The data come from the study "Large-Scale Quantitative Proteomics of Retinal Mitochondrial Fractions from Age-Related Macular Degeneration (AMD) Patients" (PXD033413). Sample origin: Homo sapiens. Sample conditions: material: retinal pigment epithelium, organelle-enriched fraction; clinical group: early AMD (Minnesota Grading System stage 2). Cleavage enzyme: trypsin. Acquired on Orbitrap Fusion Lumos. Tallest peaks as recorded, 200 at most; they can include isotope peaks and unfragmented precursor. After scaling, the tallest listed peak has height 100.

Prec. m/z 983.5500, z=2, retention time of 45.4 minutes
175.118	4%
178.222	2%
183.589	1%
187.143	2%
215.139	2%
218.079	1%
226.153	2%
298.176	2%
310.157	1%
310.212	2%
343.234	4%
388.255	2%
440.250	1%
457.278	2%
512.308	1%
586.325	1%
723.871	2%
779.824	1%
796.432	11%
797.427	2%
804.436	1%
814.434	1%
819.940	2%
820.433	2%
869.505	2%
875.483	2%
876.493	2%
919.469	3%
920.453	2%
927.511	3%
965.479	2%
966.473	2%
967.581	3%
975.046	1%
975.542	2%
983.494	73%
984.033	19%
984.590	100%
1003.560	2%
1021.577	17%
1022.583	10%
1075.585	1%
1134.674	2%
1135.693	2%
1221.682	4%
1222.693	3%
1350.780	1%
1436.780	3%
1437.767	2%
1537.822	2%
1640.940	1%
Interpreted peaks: [(388.255, "y(4)"), (796.432, "y(8)"), (1021.577, "y(10) +PK"), (1134.674, "y(11) +L"), (1221.682, "y(12) +S"), (1436.780, "y(14) +SQ"), (1537.822, "y(15) +T"), (819.940, "y(16)^2 +T"), (876.493, "y(17)^2 +L"), (215.139, "b(2) +LT"), (1003.560, "y(10)-18"), (310.212, "b(3)-18"), (512.308, "b(5)-18"), (814.434, "b(8)-18"), (927.511, "b(9)-18"), (187.143, "a(2)"), (975.046, "precursor-17^2"), (226.153, "PK internal"), (298.176, "SLP internal"), (975.542, "precursor-17^2 M+1"), (1022.583, "y(10) M+1"), (1222.693, "y(12) M+1")]
Matches:
1) LTLTTSQSLPKPSSHGLAK | very strong
Modified residues: none
Molecular formula: C86H148N24O28
Explained intensity: 24%
Bonds covered: 9 of 18
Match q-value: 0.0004
From protein: Hyccin (HYCC1, Q9BYI3)
Position in protein: 426-444
Neutral mass: 1965.085 Da
Stretches of unproven order: L1-T2, S6-Q7, P10-K11, P12-H15, G16-K19